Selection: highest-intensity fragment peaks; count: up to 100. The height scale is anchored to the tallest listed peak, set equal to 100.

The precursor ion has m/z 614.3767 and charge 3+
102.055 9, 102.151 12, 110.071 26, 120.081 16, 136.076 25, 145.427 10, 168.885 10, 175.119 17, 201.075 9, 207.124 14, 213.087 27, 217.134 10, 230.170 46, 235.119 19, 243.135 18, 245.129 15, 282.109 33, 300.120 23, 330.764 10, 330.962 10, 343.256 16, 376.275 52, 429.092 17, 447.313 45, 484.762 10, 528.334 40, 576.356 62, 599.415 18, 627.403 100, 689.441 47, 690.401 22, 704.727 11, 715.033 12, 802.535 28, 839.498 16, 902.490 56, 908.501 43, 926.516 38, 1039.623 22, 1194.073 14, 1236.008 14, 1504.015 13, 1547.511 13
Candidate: (+229.16)-LANVPDSILLEAK(+229.16)
Reliability: confident
Mods: a TMT 6/10/11-plex tag on the N-terminus and a TMT 6/10/11-plex tag on K13; Theoretical neutral mass: 1840.1075 Da; Precursor mass error: +0.4 ppm; Backbone bonds with an ion: 8 of 12; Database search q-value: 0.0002; From protein: Pogo transposable element derived with ZNF domain (Pogz, A0ABK0LDR4); Protein positions: 1266-1278; Organism: Rattus norvegicus; Precursor neutral mass: 1840.108 Da; Residues the ladder does not order: A2-N3, P5-S7
Peak labels: 102.06 imm(E), 213.09 internal-PD, 230.17 tag ion, 243.14 internal-LE, 282.11 internal-PDS-H2O, 300.12 internal-PDS, 343.26 b1, 376.28 y1, 447.31 y2, 528.33 b3, 576.36 y3, 627.40 b4, 689.44 y4, 908.50 b7-H2O, 926.52 b7

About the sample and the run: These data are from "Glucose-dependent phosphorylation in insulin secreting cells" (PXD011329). Sampled organism(s): Rattus norvegicus. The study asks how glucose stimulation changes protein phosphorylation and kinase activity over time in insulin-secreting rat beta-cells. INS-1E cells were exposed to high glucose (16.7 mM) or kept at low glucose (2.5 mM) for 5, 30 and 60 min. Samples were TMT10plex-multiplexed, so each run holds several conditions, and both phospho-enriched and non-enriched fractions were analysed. Recorded for this sample: strain: INS-1E; material: cell lysate; medium: Krebs-Ringer bicarbonate HEPES buffer; multiplexed conditions: high glucose 16.7 mM and low glucose 2.5 mM at 5, 30 and 60 min. Digestion: trypsin. Instrument used: LTQ Orbitrap Elite.